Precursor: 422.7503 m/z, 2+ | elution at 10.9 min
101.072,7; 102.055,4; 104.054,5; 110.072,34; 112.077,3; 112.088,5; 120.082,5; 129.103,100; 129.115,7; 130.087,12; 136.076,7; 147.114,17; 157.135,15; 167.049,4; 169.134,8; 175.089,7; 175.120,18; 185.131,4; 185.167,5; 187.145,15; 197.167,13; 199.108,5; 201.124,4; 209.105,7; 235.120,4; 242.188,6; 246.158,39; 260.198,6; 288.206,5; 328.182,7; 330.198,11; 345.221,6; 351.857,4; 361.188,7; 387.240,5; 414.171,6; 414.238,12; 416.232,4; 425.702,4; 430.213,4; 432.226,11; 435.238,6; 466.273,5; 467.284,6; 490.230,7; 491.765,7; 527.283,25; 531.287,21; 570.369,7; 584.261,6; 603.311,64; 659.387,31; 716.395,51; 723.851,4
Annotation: {"y1 +R": 175.12, "y2 +A": 246.16, "y3 +D": 361.19, "y4 +E": 490.23, "y5 +L": 603.31, "y6 +L": 716.40, "b2 +KL": 242.19, "b4-NH3": 467.28, "p-NH3^2": 414.24, "E immonium": 102.06, "R-NH3 immonium": 112.09, "R immonium": 129.12}
Best hit: KLLEDAR
Confidence in the match: almost certain, 99%
Mods: none
Molecular formula: C36H65N11O12
Calculated mass: 843.4814 Da
Observed mass: 843.486 Da

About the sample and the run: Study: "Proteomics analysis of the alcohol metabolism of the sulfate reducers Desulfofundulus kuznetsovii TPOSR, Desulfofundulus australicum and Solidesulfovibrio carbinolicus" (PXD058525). Recorded for this sample: material: cells; genotype: wild type; treatment: electron donor: methanol; dose: 20 mM; medium: sulfate basal medium with cobalt and vitamin B12; time: mid-exponential phase. The enzyme used for digestion was trypsin. Fragmentation by HCD; spectra measured on Orbitrap Exploris 480.